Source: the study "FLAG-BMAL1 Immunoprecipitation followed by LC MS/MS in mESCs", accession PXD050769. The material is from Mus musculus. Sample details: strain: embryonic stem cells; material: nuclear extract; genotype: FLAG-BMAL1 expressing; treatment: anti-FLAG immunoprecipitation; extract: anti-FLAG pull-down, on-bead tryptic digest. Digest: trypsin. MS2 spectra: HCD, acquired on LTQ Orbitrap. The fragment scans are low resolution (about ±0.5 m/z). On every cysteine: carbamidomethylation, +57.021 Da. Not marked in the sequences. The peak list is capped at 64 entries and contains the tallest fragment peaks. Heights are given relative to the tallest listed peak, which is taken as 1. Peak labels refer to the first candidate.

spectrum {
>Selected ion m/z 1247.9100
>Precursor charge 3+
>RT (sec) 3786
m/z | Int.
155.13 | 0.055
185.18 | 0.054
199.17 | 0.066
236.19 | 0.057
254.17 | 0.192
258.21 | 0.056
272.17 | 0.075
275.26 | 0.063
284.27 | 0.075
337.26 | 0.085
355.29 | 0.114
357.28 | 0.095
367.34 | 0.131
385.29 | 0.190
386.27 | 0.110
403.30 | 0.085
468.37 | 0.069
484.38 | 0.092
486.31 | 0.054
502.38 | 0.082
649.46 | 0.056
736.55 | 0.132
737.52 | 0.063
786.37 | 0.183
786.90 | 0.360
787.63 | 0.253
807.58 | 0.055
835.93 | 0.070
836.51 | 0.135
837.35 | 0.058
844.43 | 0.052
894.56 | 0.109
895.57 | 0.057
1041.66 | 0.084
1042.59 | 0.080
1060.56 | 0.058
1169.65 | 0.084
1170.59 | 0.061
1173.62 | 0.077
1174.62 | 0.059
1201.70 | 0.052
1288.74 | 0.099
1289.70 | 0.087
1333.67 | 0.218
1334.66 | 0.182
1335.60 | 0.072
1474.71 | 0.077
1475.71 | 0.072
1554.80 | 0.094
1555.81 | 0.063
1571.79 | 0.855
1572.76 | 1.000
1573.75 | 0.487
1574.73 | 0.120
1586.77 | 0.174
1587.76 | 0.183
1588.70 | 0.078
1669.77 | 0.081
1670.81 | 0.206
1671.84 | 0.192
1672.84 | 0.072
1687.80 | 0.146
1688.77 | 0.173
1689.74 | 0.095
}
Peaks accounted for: 185.18 is b2-H2O+ | 258.21 is y2-NH3+ | 272.17 is a3+ | 275.26 is y2+ | 385.29 is y3-H2O+ | 403.30 is y3+ | 484.38 is y4-H2O+ | 502.38 is y4+ | 649.46 is y5+ | 736.55 is y6+ | 737.52 is y6+ M+1 | 786.37 is y14++ | 807.58 is y7+ | 835.93 is y15++ | 844.43 is b17++ | 894.56 is y8+ | 895.57 is y8+ M+1 | 1041.66 is y9+ | 1060.56 is b11+ | 1173.62 is b12+ | 1174.62 is b12+ M+1 | 1201.70 is y10+ | 1288.74 is y11+ | 1289.70 is y11+ M+1 | 1333.67 is b13+ | 1334.66 is b13+ M+1 | 1474.71 is y13+ | 1475.71 is y13+ M+1 | 1554.80 is y14-NH3+ | 1571.79 is y14+ | 1572.76 is y14+ M+1 | 1586.77 is b16+ | 1587.76 is b16+ M+1 | 1669.77 is b17-H2O+ | 1670.81 is y15+ | 1671.84 is y15+ M+1 | 1687.80 is b17+ | 1688.77 is b17+ M+1
Possible sequences: {"DSPTGSSGSFHLCPGVTPSSIVPGESCFSASFVQQK": "firm"}
Molecular formula: C161H245N43O56S2
Calculated mass: 3740.7087 Da
Precursor error: -0.1 ppm
Matched intensity: 64%
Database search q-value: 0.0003
Protein match: Serine/arginine repetitive matrix protein 2 (Srrm2, Q8BTI8)
Location: 992-1027
Taxon: Mus musculus
Residues the ladder does not order: D1-H11, P14-V16, P18-I21, G24-E25, Q35-K36